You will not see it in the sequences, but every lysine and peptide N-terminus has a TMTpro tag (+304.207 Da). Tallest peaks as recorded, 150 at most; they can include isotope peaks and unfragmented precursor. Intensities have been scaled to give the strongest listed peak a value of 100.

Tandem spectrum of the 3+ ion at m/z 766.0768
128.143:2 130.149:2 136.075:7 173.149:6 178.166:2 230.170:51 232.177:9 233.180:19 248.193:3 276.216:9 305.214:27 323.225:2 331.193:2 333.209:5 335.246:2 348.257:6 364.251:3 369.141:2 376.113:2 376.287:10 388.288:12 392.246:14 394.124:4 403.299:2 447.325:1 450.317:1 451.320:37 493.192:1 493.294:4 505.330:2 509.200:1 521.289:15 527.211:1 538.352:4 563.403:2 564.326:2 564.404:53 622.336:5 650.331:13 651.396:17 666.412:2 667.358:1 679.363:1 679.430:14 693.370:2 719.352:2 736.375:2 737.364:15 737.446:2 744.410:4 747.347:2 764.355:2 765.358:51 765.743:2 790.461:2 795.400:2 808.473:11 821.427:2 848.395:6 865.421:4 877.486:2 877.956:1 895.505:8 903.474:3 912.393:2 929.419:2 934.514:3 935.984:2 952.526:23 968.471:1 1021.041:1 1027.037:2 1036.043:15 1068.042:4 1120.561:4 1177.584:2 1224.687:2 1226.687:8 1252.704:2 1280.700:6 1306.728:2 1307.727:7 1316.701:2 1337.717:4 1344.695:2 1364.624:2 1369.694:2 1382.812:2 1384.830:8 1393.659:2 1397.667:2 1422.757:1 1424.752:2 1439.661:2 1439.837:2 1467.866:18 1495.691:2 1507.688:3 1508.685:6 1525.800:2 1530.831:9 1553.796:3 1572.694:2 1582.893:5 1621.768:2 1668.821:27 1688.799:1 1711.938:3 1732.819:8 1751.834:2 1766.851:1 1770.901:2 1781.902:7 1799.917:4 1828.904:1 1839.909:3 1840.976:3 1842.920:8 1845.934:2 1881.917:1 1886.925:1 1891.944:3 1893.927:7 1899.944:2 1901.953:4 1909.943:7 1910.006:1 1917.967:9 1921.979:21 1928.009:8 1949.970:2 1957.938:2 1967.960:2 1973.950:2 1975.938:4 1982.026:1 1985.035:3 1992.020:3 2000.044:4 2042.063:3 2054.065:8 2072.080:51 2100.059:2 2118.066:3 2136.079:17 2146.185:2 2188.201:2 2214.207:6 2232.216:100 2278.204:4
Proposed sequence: SEEDM(+15.99)KGSEDLK 0.99
Mods: oxidation on M5 | Precursor mass error: -0.0 ppm | Intensity explained: 33% | Protein match: Myoglobin (Mb, P04247) | Protein's organism: Mus musculus | Measured neutral mass: 2295.209 Da
Annotation: 564.404 is y2; 451.320 is y1; 305.214 is tag ion; 1668.821 is b10-CH4SO; 952.526 is y6; 1467.866 is y8-CH4SO; 521.289 is b2; 392.246 is b1; 679.430 is y3; 650.331 is b3; 808.473 is y4; 1732.819 is b10; 1384.830 is y7; 895.505 is y5; 1781.902 is b11-CH4SO; 848.395 is b5-CH4SO; 1280.700 is b6-CH4SO; 1582.893 is y9-CH4SO; 622.336 is a3; 493.294 is a2; 1337.717 is b7-CH4SO; 1553.796 is b9-CH4SO; 364.251 is a1; 1711.938 is y10-CH4SO; 1840.976 is y11-CH4SO; 934.514 is y6-H2O; 1424.752 is b8-CH4SO; 128.143 is reporter; 747.347 is b4-H2O; 1344.695 is b6; 790.461 is y4-H2O; 912.393 is b5; 1316.701 is a6

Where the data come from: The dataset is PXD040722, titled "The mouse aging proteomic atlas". The sample originates from Mus musculus. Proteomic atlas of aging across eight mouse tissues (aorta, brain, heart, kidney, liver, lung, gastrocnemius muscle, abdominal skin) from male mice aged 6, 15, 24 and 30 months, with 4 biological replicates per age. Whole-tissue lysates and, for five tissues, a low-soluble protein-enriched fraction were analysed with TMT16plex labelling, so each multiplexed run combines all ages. Sample details: strain: C57BL/6J; genotype: wild type; mixed in run: ages 6, 15, 24 and 30 months. Digested with trypsin. The instrument used was Orbitrap Fusion Lumos.